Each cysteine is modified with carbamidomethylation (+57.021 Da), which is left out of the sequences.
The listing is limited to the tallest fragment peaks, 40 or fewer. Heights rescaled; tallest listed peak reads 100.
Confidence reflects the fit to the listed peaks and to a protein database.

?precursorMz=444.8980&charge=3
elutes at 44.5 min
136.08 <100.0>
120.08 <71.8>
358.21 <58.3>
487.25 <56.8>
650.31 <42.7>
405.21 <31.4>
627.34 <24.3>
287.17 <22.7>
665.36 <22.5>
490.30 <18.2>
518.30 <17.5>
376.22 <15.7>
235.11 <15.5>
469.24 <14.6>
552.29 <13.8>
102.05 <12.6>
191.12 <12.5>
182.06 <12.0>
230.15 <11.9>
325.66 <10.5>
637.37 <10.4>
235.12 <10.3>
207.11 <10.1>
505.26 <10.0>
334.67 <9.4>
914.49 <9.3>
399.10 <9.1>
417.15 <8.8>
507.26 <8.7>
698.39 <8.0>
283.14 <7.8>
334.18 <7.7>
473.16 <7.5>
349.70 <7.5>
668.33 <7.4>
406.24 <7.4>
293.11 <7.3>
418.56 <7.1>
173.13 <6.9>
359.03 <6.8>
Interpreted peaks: immonium E at 102.05 | immonium F at 120.08 | immonium Y at 136.08 | a2 at 207.11 | y2-H2O at 230.15 | b2 at 235.11 | y3-H2O at 287.17 | internal YE at 293.11 | y6-H2O^2+ at 325.66 | y6^2+ at 334.67 | y4-H2O at 358.21 | y4 at 376.22 | b4 at 405.21 | y5-H2O at 487.25 | a5 at 490.30 | y5 at 505.26 | b5 at 518.30 | a6 at 637.37 | y6-H2O at 650.31 | b6 at 665.36 | y6 at 668.33
Assignment: YALGLFYEAGTK, confident
PTMs: none | Elemental formula: C64H93N13O18 | Theoretical neutral mass: 1331.6762 Da | Precursor neutral mass: 1331.672 Da

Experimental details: Experimental condition: run type: standard. Peptides were fragmented with HCD. Origin: chemical peptide synthesis.